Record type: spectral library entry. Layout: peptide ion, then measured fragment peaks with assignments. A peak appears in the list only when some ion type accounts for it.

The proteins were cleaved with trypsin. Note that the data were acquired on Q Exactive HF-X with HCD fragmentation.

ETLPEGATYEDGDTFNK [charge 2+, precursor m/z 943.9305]
(120.08; 150) <imm(F)>;
(136.08; 147) <imm(Y)>;
(213.09; 367) <b2-H2O>;
(231.10; 176) <b2>;
(284.13; 164) <int PEG>;
(326.18; 218) <b3-H2O>;
(345.16; 140) <int TFN-H2O>;
(346.14; 123) <int DTF-H2O>;
(355.17; 178) <int PEGA>;
(363.17; 119) <int TFN>;
(364.15; 115) <int DTF>;
(421.18; 167) <int GDTF>;
(492.25; 160) <y4-NH3>;
(509.28; 122) <y4>;
(607.28; 360) <y5-NH3>;
(681.33; 178) <y6>;
(763.34; 155) <y14-H2O(2+)>;
(772.34; 999) <y14(2+)>;
(828.88; 137) <y15(2+)>;
(925.40; 127) <y8>;
(1088.47; 170) <y9>;
(1189.52; 257) <y10>;
(1317.58; 258) <y12>;
(1543.68; 292) <y14>
Confidence: very high, 99%

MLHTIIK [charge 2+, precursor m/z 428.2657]
(104.05; 372) <imm(M)>;
(110.07; 350) <imm(H)>;
(129.10; 481) <y1-H2O>;
(130.09; 450) <y1-NH3>;
(147.11; 616) <y1>;
(197.13; 48) <int TI-H2O>;
(215.14; 68) <int TI>;
(217.14; 999) <a2>;
(221.11; 46) <int HT-H2O>;
(239.12; 201) <int HT>;
(245.14; 113) <b2>;
(251.15; 73) <int LH>;
(260.20; 257) <y2>;
(297.20; 155) <y5-H2O(2+)>;
(306.20; 547) <y5(2+)>;
(334.19; 66) <int LHT-H2O>;
(352.20; 210) <int LHT>;
(353.74; 47) <y6-H2O(2+)>;
(362.74; 208) <y6(2+)>;
(364.19; 49) <b3-H2O>;
(373.29; 105) <y3>;
(382.19; 163) <b3>;
(474.33; 269) <y4>;
(483.24; 198) <b4>;
(578.31; 218) <b5-H2O>;
(593.38; 147) <y5-H2O>;
(596.33; 132) <b5>;
(611.40; 586) <y5>;
(709.42; 46) <b6>;
(724.48; 225) <y6>
Confidence: very high, 99%

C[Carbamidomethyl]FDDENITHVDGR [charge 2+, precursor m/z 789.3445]
(110.07; 29) <imm(H)>;
(120.08; 37) <imm(F)>;
(133.04; 175) <a1>;
(175.12; 76) <y1>;
(232.14; 999) <y2>;
(244.10; 41) <int EN>;
(245.08; 38) <int DE>;
(280.12; 868) <a2>;
(308.11; 274) <b2>;
(347.17; 428) <y3>;
(360.11; 35) <int DDE>;
(390.21; 77) <y7-H2O(2+)>;
(405.13; 30) <b3-H2O>;
(423.14; 255) <b3>;
(446.24; 325) <y4>;
(474.15; 30) <int DDEN>;
(511.76; 47) <y9-H2O(2+)>;
(520.15; 51) <b4-H2O>;
(520.77; 70) <y9(2+)>;
(538.17; 189) <b4>;
(578.28; 97) <y10(2+)>;
(583.30; 505) <y5>;
(635.80; 107) <y11(2+)>;
(649.20; 38) <b5-H2O>;
(666.34; 31) <y6-H2O>;
(667.21; 88) <b5>;
(684.35; 849) <y6>;
(709.33; 86) <y12(2+)>;
(764.23; 50) <b6-NH3>;
(780.34; 225) <precursor-H2O(2+)>;
(780.84; 438) <precursor-NH3(2+)>;
(797.44; 229) <y7>;
(911.48; 301) <y8>;
(978.36; 33) <b8-NH3>;
(995.39; 33) <b8>;
(1040.53; 200) <y9>;
(1104.45; 31) <a9>;
(1114.43; 35) <b9-H2O>;
(1115.42; 33) <b9-NH3>;
(1132.45; 78) <b9>;
(1155.55; 186) <y10>;
(1231.52; 78) <b10>;
(1252.56; 30) <y11-H2O>;
(1253.56; 49) <y11-NH3>;
(1270.58; 406) <y11>;
(1329.53; 41) <b11-NH3>;
(1346.55; 142) <b11>
Confidence: very high, 99%

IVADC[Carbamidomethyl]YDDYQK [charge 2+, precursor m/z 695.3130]
(129.10; 54) <y1-H2O>;
(130.09; 34) <y1-NH3>;
(133.04; 34) <imm(C(cam))>;
(136.08; 56) <imm(Y)>;
(143.12; 26) <int VA-CO>;
(147.11; 74) <y1>;
(159.08; 17) <int AD-CO>;
(171.12; 33) <int VA>;
(185.17; 999) <a2>;
(187.07; 25) <int AD>;
(213.16; 517) <b2>;
(257.16; 25) <y2-H2O>;
(258.15; 46) <y2-NH3>;
(275.17; 53) <y2>;
(276.07; 37) <int DC[Carbamidomethyl]>;
(284.20; 56) <b3>;
(286.14; 23) <int VAD>;
(292.13; 17) <int YQ>;
(347.11; 53) <int ADC[Carbamidomethyl]>;
(394.13; 16) <int YDD>;
(399.23; 26) <b4>;
(438.24; 111) <y3>;
(439.13; 17) <int DC[Carbamidomethyl]Y>;
(496.20; 32) <y7(2+)>;
(553.27; 103) <y4>;
(554.16; 36) <int DC[Carbamidomethyl]YD>;
(668.30; 106) <y5>;
(686.31; 14) <precursor-H2O(2+)>;
(831.36; 121) <y6>;
(974.38; 14) <y7-NH3>;
(991.39; 141) <y7>;
(1106.42; 203) <y8>;
(1159.45; 15) <y9-H2O>;
(1177.46; 592) <y9>;
(1276.53; 71) <y10>
Confidence: very high, 99%